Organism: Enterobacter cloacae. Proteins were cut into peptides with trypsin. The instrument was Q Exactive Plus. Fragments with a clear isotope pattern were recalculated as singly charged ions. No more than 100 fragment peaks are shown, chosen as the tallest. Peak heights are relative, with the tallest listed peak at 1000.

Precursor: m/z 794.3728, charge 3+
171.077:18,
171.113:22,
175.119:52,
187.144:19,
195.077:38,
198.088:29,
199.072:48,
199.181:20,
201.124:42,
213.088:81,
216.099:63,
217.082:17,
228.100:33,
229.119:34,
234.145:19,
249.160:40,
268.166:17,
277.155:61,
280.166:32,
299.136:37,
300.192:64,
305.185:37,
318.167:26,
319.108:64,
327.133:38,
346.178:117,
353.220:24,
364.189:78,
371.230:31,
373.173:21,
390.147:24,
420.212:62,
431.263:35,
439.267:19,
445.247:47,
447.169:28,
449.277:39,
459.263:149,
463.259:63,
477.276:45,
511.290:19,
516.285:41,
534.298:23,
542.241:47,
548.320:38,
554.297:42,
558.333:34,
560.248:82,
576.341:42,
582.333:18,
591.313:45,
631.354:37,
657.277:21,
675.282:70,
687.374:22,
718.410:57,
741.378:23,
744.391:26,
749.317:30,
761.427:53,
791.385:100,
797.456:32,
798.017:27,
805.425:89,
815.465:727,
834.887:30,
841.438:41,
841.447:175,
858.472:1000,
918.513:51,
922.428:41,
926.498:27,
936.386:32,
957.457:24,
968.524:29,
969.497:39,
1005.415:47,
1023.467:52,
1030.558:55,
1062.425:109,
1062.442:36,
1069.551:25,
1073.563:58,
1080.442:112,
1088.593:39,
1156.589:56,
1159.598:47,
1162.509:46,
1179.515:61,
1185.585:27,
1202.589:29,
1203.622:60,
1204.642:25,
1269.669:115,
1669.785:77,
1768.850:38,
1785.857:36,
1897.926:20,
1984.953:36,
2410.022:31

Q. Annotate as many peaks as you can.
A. y2 234.145, y3 305.185, y4 420.212, y5 591.313, y7 761.427, y8 858.472, y10 1073.563, y11 1202.589, b3 319.108, b4 390.147, b5 447.169, b6 560.248, b7 675.282, b9 936.386, b11 1080.442, b12 1179.515, y6-17 687.374, y7-17 744.391, y8-17 841.438, y9-18 968.524, y9-17 969.497, y11-17 1185.585, b6-18 542.241, b7-18 657.277, b10-18 1005.415, b11-18 1062.425, internal PGI 268.166, internal SGVE 373.173, internal PGIK(carb) 439.267, internal PGIK(carb)D 554.297

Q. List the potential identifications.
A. TGC(cam)AGLDFNSGVESQPGIK(carb)DASK
Confidence: 0.90

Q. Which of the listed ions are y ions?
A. y2, y3, y4, y5, y7, y8, y10 and y11.